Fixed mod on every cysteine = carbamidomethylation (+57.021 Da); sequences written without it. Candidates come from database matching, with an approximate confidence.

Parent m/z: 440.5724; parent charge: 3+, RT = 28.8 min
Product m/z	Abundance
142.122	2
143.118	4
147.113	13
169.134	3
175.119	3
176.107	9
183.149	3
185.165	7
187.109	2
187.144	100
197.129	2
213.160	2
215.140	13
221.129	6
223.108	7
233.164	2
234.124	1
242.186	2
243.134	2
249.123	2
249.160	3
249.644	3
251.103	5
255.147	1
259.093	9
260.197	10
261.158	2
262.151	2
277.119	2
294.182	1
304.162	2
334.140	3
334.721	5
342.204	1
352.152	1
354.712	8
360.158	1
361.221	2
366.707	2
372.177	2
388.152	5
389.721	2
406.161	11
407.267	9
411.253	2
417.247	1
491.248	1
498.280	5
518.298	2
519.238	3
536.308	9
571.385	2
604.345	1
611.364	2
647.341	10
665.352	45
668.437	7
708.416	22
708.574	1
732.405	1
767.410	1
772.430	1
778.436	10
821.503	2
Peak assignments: 175.12 = y1, 262.15 = y2, 361.22 = y3, 498.28 = y4, 249.64 = y4++, 611.36 = y5, 708.42 = y6, 354.71 = y6++, 821.50 = y7, 411.25 = y7++, 249.12 = b2, 221.13 = a2
Likeliest peptide: FTSYIPIHVSR 0.90
Mass error: -6.1 ppm; Cleavages seen: 8 of 10; Precursor neutral mass: 1318.695 Da

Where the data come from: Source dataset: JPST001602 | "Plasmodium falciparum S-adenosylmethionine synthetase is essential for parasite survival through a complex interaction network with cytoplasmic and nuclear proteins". Conditions of this sample: organism: Plasmodium falciparum; strain: NF54; extract: streptavidin pull-down of biotinylated proteins; method: nanoLC-MS/MS Orbitrap Exploris 480 DDA positive mode. The peptides come from proteins digested with trypsin. The fragmentation method was HCD.